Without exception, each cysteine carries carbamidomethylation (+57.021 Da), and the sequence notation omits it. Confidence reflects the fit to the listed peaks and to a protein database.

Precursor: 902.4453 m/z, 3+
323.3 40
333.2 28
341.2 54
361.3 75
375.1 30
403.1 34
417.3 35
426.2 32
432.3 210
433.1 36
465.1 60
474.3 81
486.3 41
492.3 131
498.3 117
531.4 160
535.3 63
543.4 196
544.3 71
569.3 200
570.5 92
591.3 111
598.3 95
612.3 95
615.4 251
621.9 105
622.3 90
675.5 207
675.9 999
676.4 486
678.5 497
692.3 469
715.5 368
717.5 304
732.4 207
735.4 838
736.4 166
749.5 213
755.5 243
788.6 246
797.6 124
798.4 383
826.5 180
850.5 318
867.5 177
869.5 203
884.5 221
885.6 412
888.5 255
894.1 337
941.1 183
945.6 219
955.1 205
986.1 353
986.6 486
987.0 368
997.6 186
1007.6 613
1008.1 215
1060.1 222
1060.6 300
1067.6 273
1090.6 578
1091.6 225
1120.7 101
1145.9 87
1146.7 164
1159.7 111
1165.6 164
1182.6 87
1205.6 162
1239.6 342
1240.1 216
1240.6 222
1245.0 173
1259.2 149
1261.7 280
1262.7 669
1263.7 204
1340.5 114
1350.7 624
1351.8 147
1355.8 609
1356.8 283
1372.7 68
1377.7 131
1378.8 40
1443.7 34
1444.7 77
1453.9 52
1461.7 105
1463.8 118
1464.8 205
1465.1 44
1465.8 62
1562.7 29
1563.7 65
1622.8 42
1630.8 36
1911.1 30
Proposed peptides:
  FYYLPILSNMIPADPEMSAYIEK, probability 90%
Modified residues: none; Precursor mass error: -1.0 ppm; Measured neutral mass: 2704.314 Da; Residues whose order the peaks leave open: F1-Y3, P5-I6, L7-S8, N9-M10, P12-A13, P15-K23
Peak annotations: 1067.6 y9, 1182.6 y10, 1350.7 y12, 675.9 y12++, 1463.8 y13, 732.4 y13++, 955.1 y17++, 1060.1 y19++, 474.3 b3, 797.6 b6, 997.6 b8, 1355.8 b11, 678.5 b11++, 535.3 y4-NH3, 1165.6 y10-NH3, 569.3 b4-H2O, 1351.8 y12 iso1, 1356.8 b11 iso1

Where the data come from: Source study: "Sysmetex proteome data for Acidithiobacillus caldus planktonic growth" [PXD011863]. Sample organism: Acidithiobacillus caldus. The sample: material: planktonic cells. The digest was prepared with trypsin. MS instrument: LTQ Orbitrap Elite. Fragments were measured at unit resolution, so match them within 0.5 m/z.